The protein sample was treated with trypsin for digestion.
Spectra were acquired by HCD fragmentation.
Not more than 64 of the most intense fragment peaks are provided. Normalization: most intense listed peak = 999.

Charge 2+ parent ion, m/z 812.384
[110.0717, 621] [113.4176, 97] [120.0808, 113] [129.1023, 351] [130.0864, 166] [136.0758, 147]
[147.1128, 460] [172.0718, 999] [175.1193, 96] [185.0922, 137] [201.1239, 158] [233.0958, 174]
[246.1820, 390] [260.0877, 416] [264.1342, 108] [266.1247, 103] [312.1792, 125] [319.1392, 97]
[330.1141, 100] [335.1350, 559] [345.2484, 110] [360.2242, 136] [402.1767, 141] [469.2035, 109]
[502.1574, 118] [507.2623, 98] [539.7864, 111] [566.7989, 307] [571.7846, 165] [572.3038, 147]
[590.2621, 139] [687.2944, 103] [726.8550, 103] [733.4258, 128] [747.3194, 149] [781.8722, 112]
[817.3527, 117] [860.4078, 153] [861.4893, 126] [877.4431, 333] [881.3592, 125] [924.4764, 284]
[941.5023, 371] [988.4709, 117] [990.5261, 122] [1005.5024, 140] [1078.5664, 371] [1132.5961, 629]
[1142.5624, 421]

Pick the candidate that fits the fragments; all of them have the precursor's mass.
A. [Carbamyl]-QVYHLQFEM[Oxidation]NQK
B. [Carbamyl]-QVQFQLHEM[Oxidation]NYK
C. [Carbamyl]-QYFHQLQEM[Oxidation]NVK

Pick C, [Carbamyl]-QYFHQLQEM[Oxidation]NVK. A count of matched b and y ions gives 3 for A, 4 for B and 14 for C.

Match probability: 0.90
Annotation: Imm-H 110.0717; Imm-F 120.0808; y1-18 129.1023; y1-17 130.0864; Imm-Y 136.0758; y1 147.1128; b1 172.0718; y2 246.1820; internal HQ 266.1247; b2 335.1350; y3 360.2242; y4 507.2623; y9-64^2 539.7864; y9^2 571.7846; y5-64 572.3038; y11^2 726.8550; b5 747.3194; b6 860.4078; y7 877.4431; y8-64 941.5023; b7 988.4709; y8 1005.5024; y9-64 1078.5664; y9 1142.5624